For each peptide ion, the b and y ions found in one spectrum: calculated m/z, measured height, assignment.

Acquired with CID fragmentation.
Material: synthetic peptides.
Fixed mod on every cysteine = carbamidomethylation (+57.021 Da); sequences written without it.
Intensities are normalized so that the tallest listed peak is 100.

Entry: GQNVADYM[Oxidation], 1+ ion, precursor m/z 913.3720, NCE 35
300.130 2 b3
329.117 7 y2
399.199 7 b4
444.144 6 y3
470.236 15 b5
515.181 19 y4
585.263 25 b6
614.249 11 y5
728.292 15 y6
748.326 100 b7

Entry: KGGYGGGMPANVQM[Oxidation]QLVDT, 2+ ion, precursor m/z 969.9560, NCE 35
406.208 3 b4
447.245 3 y4
463.230 4 b5
520.251 4 b6
545.261 3 b12++
575.304 20 y5
577.273 5 b7
609.290 1 b13++
682.808 3 b14++
708.313 100 b8
722.339 13 y6
746.837 8 b15++
803.379 45 b16++
805.366 7 b9
850.398 26 y7
852.913 89 b17++
876.403 23 b10
910.427 84 b18++
949.466 9 y8
990.446 9 b11
1063.509 6 y9
1089.515 39 b12
1134.546 2 y10
1217.573 19 b13
1231.599 60 y11
1362.639 2 y12
1364.609 13 b14
1419.661 3 y13
1476.682 2 y14
1492.667 9 b15
1533.704 3 y15
1605.751 4 b16
1753.788 1 y17

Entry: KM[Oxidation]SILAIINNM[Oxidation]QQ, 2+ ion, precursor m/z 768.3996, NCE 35
275.135 4 y2
276.138 4 b2
363.170 1 b3
387.233 1 b7++
422.170 11 y3
476.254 15 b4
536.213 25 y4
589.338 35 b5
650.256 59 y5
660.375 54 b6
695.365 25 b12++
773.459 46 b7
876.424 45 y7
886.543 100 b8
947.461 35 y8
1000.586 18 b9
1060.546 27 y9
1114.629 8 b10
1173.630 2 y10
1260.662 4 y11
1261.664 14 b11
1389.723 8 b12

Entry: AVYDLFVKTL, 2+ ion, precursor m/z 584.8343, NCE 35
171.113 3 b2
233.150 56 y2
334.176 3 b3
361.245 48 y3
418.250 1 y7++
449.203 8 b4
460.313 22 y4
468.763 12 b8++
499.781 30 y8++
519.287 42 b9++
549.316 5 y9++
562.287 34 b5
607.381 30 y5
709.356 29 b6
720.465 11 y6
808.424 100 b7
835.492 14 y7
936.519 87 b8
998.556 32 y8
1037.567 47 b9

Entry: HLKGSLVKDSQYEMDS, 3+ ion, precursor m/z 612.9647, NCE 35
221.077 5 y2
251.150 1 b2
352.117 5 y3
368.229 3 b7++
432.277 4 b8++
481.160 4 y4
489.790 4 b9++
533.306 4 b10++
551.721 4 y9++
597.336 11 b11++
601.256 1 y10++
644.223 4 y5
678.867 28 b12++
735.451 5 b7
743.388 70 b13++
808.909 100 b14++
866.422 39 b15++

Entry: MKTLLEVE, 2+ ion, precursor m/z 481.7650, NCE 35
148.060 36 y1
237.641 4 b4++
247.129 74 y2
260.143 19 b2
294.183 1 b5++
358.704 3 b6++
361.190 7 b3
376.171 55 y3
408.238 40 b7++
416.245 8 y7++
474.274 26 b4
489.255 10 y4
587.359 77 b5
602.340 7 y5
703.387 45 y6
716.401 77 b6
815.470 100 b7
831.482 12 y7

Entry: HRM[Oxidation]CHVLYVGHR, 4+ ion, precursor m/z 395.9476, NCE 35
147.587 2 b2++
156.593 2 y2++
156.761 2 y4+++
175.119 6 y1
185.103 5 y3++
201.083 2 b4+++
234.638 18 y4++
248.810 2 y6+++
279.792 2 b6+++
294.167 2 b2
312.178 11 y2
316.169 10 y5++
317.486 12 b7+++
369.199 82 y3
371.841 7 b8+++
372.711 6 y6++
419.184 35 b6++
422.245 3 y7++
423.871 3 b10+++
429.874 1 y10+++
441.203 3 b3
468.268 22 y4
469.557 10 b11+++
475.726 67 b7++
481.908 5 y11+++
490.775 35 y8++
557.258 100 b8++
606.792 4 b9++
631.331 13 y5
635.303 4 b10++
644.308 2 y10++

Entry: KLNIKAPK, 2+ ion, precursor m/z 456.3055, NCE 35
147.113 5 y1
222.152 1 y4++
242.186 9 b2
244.166 35 y2
315.203 30 y3
335.716 2 y6++
356.229 9 b3
383.253 14 b7++
392.258 55 y7++
443.298 100 y4
469.313 10 b4
556.382 6 y5
597.408 21 b5
668.445 27 b6
670.425 50 y6
765.498 14 b7
783.509 74 y7

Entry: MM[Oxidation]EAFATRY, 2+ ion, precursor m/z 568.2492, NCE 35
182.081 13 y1
279.083 29 b2
338.182 15 y2
408.126 21 b3
439.230 26 y3
477.712 100 b8++
479.163 32 b4
502.729 20 y8++
510.267 56 y4
626.231 15 b5
657.336 64 y5
697.268 13 b6
728.373 38 y6
798.316 4 b7
857.415 90 y7
954.417 7 b8
1004.451 8 y8

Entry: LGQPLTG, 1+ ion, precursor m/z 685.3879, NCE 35
299.171 3 b3
387.224 100 y4
396.224 4 b4
509.308 50 b5
515.282 10 y5
572.304 2 y6
610.356 92 b6

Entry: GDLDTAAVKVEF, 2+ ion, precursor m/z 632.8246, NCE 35
286.140 3 b3
295.129 11 y2
382.221 2 y7++
394.197 9 y3
401.167 7 b4
432.745 6 y8++
436.230 2 b9++
485.764 13 b10++
490.258 9 y9++
502.214 22 b5
522.292 100 y4
546.800 7 y10++
550.285 73 b11++
573.251 33 b6
604.314 52 y11++
621.361 68 y5
644.289 13 b7
692.398 43 y6
743.357 92 b8
763.435 57 y7
864.483 23 y8
871.452 21 b9
970.520 62 b10
979.509 10 y9
1099.563 66 b11

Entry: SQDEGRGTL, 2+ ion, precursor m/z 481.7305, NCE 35
216.098 35 b2
233.150 2 y2
290.171 3 y3
316.672 2 y6++
331.125 11 b3
365.659 1 b7++
374.185 2 y7++
416.183 21 b8++
438.215 5 y8++
446.272 9 y4
460.167 13 b4
503.294 19 y5
632.336 19 y6
673.290 7 b6
730.311 4 b7
747.363 100 y7
831.359 8 b8